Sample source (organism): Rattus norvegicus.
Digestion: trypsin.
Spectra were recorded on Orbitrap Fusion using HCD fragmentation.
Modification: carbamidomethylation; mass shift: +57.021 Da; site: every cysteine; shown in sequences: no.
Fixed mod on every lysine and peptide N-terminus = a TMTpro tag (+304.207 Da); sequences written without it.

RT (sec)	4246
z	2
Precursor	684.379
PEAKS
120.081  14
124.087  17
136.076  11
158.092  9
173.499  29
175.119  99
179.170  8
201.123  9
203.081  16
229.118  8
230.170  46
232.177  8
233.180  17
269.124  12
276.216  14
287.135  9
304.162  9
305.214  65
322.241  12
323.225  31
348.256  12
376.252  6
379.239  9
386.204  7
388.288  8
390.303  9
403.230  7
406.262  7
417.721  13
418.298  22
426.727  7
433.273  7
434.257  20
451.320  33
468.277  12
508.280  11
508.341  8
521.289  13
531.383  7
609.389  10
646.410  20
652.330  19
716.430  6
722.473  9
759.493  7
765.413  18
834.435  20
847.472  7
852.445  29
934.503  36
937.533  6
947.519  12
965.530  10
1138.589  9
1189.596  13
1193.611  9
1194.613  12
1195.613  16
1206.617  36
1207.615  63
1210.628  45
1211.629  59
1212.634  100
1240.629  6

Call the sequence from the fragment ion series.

For the precursor at m/z 684.379 in charge state 2+, the neutral mass is 1366.743 Da.

y ladder (C-terminus first), start = water + proton (19.018):
y1 175.119: +156.101 = R
y2 304.162: +129.043 = E
y3 403.230: +99.068 = V
y 716.430: +313.200 = an open gap
y 847.472: +131.042 = M
y 934.503: +87.031 = S
Whole peptide (MH+) minus the last y ion: 433.25 = E with the terminal +304.21

b-ion series, N-terminus onward, starting at 1.007 (a proton):
b1 434.257: +433.250 = E with the terminal +304.21
b2 521.289: +87.032 = S
b3 652.330: +131.041 = M
b4 765.413: +113.083 = L/I
b5 852.445: +87.032 = S
b6 965.530: +113.085 = L/I
Last b ion to MH+ minus water: 384.21 = an open gap

The spectrum is assigned to ESMLSLVER, calculated mass 1366.745 Da. Telling L from I takes more than these masses.

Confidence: secure, 99%
Explained peaks: 158.09 y1-NH3+ | 175.12 y1+ | 287.14 y2-NH3+ | 304.16 y2+ | 305.21 tag ion | 386.20 y3-NH3+ | 403.23 y3+ | 406.26 a1+ | 434.26 b1+ | 521.29 b2+ | 652.33 b3+ | 716.43 y6+ | 765.41 b4+ | 834.44 b5-H2O+ | 847.47 y7+ | 852.45 b5+ | 934.50 y8+ | 937.53 a6+ | 947.52 b6-H2O+ | 965.53 b6+